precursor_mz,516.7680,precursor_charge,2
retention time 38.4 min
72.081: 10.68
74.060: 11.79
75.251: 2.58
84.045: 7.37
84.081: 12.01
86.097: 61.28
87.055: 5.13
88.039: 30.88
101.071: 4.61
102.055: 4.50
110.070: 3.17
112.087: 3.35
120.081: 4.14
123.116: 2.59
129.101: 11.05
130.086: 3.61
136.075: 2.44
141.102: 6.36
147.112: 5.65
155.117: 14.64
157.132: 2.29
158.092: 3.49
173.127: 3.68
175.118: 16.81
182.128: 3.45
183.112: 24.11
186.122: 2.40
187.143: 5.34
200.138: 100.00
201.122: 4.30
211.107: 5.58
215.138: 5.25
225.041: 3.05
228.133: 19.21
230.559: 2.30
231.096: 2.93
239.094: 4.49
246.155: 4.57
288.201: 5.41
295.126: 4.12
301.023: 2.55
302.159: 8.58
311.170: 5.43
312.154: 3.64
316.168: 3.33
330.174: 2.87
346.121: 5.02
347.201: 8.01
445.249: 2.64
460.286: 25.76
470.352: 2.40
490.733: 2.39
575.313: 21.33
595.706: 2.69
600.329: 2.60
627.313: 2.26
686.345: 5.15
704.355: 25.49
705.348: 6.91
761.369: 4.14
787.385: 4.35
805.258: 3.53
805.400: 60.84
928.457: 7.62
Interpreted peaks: y1 = 175.118, y2 = 246.155, y3 = 347.201, y4 = 460.286, y5 = 575.313, y6 = 704.355, y7 = 805.400, b2 = 228.133, b7 = 787.385, y1-17 = 158.092, y3-17 = 330.174, b2-17 = 211.107, b3-18 = 311.170, b3-17 = 312.154, a1 = 87.055, a2 = 200.138, LT-28 internal = 187.143, LT internal = 215.138, TE internal = 231.096, TED internal = 346.121, immonium T = 74.060, immonium E-18 = 84.045, immonium L/I = 86.097, immonium D = 88.039, immonium E = 102.055, immonium R-17 = 112.087
Sequence: NLTEDLTAR
Reliability: very high, 99%
Mods: none | Molecular formula: C42H73N13O17 | Calculated monoisotopic mass: 1031.5247 Da | Mass error: -3.2 ppm | Explained intensity: 69% | Organism: Nitrospira moscoviensis | Measured neutral mass: 1031.521 Da

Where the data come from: The sample was sourced from Nitrospira moscoviensis. Experimental condition: run type: fraction series; strain: M-1; genome: NZ_CP011801.1; material: cells; medium: NOB mineral salts medium with nitrite; setting: membrane bioreactor, steady state; extract: soluble protein fraction, high pH reversed-phase fractionated; fraction: high pH fraction 2. The enzyme used for digestion was trypsin. The experiment used Q Exactive as its mass spectrometer.